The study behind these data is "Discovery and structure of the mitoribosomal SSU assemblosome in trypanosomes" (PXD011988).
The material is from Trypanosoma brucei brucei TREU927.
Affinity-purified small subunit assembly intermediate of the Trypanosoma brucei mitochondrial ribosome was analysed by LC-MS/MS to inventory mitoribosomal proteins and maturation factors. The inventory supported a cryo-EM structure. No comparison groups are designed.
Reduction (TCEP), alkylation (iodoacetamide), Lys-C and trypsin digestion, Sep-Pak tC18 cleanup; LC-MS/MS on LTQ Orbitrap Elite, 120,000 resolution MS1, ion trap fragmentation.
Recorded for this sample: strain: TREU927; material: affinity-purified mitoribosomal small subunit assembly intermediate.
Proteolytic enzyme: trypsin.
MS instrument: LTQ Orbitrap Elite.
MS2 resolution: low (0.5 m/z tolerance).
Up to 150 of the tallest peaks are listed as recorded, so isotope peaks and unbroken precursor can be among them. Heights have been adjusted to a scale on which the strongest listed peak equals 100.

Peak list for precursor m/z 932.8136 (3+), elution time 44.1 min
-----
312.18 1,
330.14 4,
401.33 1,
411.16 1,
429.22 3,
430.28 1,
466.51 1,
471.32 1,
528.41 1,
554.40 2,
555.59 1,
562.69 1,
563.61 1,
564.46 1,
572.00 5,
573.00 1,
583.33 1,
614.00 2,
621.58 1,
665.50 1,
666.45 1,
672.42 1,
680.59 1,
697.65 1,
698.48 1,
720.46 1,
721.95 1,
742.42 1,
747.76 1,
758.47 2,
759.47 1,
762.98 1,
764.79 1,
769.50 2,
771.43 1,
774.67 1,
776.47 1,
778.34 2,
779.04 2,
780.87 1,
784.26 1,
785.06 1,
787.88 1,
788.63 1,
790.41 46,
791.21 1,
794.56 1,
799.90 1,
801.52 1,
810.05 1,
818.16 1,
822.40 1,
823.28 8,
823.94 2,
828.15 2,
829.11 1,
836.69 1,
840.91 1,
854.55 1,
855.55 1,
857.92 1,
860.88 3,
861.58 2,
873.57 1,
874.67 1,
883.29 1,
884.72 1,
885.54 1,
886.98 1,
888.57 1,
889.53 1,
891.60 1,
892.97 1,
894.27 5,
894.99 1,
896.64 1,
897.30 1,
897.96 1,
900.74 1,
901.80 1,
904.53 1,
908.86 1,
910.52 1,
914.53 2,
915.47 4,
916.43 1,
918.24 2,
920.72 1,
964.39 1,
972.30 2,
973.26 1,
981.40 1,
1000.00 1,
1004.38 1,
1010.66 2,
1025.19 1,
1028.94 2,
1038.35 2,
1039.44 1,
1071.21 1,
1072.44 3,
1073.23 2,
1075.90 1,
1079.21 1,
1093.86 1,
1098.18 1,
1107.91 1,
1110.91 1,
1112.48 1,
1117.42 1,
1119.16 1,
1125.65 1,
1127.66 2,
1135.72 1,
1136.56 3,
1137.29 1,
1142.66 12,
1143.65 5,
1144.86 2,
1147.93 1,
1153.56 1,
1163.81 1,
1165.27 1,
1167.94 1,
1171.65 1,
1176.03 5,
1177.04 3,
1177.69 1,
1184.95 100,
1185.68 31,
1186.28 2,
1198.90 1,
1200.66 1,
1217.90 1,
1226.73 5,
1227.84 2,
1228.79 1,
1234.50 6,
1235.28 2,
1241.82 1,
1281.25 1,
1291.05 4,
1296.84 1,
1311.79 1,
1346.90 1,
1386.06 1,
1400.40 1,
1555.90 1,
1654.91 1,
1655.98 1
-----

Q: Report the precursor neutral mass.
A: Using (m/z − 1.00728) × 3, the mass is 2795.419 Da.

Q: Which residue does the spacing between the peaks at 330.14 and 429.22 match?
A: The separation is 99.08, consistent with valine (V) at residue mass 99.07.

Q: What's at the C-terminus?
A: R, arginine.

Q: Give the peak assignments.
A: 330.14 = b(3)+; 429.22 = b(4)+; 430.28 = b(4)+ 13C; 572.00 = y(9)++; 778.34 = b(14)++; 790.41 = y(20)+++; 823.28 = y(21)+++; 860.88 = y(22)+++; 894.27 = y(15)++; 914.53 = y(7)-NH3+; 972.30 = y(16)++; 1010.66 = b(9)+; 1028.94 = y(17)++; 1072.44 = y(18)++; 1136.56 = y(19)++; 1142.66 = y(9)+; 1143.65 = y(9)+ 13C; 1184.95 = y(20)++; 1234.50 = y(21)++; 1291.05 = y(22)++

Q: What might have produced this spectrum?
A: SEIVPQSIRPPTSYVPNHETFLER, 0.99

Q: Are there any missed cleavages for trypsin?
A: Zero.